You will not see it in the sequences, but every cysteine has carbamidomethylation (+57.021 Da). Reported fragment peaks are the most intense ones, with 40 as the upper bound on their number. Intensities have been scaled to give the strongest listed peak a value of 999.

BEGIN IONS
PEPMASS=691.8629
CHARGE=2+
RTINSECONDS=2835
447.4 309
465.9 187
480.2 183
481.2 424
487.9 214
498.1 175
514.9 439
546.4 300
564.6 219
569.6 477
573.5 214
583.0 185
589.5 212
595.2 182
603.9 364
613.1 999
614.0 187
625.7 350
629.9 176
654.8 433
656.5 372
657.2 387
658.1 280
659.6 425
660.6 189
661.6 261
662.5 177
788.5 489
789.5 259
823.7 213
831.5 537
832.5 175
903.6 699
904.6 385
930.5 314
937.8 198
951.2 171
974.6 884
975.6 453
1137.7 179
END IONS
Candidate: ASSYADELVKTAK (confidence 99%)
Calculated monoisotopic mass: 1381.7089 Da | Mass error: +1.7 ppm | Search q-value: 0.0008 | Measured neutral mass: 1381.711 Da | Cleavage: one end was not made by the enzyme | Residues whose order the peaks leave open: K10-K13
Assigned peaks: y4 at 447.4, y5 at 546.4, y6 at 659.6, y7 at 788.5, y8 at 903.6, y9 at 974.6, y9 2+ at 487.9, y10 at 1137.7, y10 2+ at 569.6, y11 2+ at 613.1, y12 2+ at 656.5, b5 at 480.2, b6 at 595.2, y6 13C at 660.6, y7 13C at 789.5, y8 13C at 904.6, y9 13C at 975.6

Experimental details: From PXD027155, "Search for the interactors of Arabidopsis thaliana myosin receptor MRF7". organism=Arabidopsis thaliana. Experimental condition: strain: Col-0; material: whole seedlings; genotype: wild type; treatment: GFP-Trap pull-down; time: 2 weeks; medium: half-strength MS agar; extract: GFP-Trap co-immunoprecipitate, in-gel trypsin digest. Protease for the digest: trypsin. The measurements used LTQ Orbitrap Velos as the mass spectrometer and CID for fragmentation. Fragment masses are of low resolution, good to about 0.5 m/z.